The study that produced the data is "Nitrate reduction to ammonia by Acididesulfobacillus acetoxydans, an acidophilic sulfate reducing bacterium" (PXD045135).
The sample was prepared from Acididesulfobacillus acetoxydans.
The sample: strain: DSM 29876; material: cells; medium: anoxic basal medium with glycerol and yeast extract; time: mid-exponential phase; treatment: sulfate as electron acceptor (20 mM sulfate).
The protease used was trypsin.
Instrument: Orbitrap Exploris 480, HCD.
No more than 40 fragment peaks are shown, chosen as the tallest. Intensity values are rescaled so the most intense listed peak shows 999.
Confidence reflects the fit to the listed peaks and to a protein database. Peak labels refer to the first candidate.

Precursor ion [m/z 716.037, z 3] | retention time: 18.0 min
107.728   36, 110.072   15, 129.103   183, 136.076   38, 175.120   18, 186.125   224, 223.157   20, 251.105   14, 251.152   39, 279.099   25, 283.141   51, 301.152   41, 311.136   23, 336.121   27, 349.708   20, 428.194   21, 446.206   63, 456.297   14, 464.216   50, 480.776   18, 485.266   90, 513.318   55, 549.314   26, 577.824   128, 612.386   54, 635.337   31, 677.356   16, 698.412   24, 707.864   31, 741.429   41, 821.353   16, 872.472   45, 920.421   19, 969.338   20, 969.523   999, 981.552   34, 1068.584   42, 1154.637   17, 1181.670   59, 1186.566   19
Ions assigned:
175.120 y_1 +R
480.776 y_9 2+
698.412 b_6
349.708 b_6 2+
1186.566 b_10
136.076 imm Y
Ranked matches: {"VILTRDEDEDYVPGGVRGR": "60%"}
Probable second peptide in the scan: YDGKPMEVGPLAR, charge 2, m/z 716.87; its peaks: b_2 279.099, b_3 336.121, y_4 456.297, b_4 464.216, y_5 513.318, y_6 612.386, y_7 741.429, b_7 821.353, y_8 872.472, b_8 920.421, y_9 969.523, y_11 1154.637